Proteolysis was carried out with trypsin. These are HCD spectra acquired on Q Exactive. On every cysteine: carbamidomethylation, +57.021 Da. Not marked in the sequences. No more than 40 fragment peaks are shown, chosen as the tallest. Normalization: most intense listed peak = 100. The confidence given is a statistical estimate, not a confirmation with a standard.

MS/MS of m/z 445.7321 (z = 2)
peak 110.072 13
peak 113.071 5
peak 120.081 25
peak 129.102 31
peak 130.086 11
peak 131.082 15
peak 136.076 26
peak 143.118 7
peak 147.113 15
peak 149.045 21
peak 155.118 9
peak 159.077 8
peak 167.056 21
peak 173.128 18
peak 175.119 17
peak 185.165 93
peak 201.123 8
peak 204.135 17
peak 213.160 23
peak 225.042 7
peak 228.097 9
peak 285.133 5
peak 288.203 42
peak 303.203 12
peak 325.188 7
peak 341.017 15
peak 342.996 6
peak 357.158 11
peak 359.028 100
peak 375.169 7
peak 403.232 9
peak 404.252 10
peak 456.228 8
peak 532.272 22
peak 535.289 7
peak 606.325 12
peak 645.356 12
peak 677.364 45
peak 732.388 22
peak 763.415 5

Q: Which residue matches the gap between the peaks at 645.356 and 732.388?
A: For a gap of 87.032, the match is serine (S), with residue mass 87.032.

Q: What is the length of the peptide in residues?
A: Residue count: 8.

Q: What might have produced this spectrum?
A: ASSLEDLR
Match confidence: high, 99%
Not ruled out: nothing close

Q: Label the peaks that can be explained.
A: 175.12 y(1); 288.20 y(2); 403.23 y(3); 532.27 y(4); 645.36 y(5); 732.39 y(6); 159.08 b(2); 228.10 b(3)-H2O; 131.08 a(2)
Likely interfering peptide: VIAAMTVGK/2 at m/z 445.26, with 147.11 y(1); 204.14 y(2); 213.16 b(2); 303.20 y(3); 404.25 y(4); 535.29 y(5); 606.33 y(6); 677.36 y(7)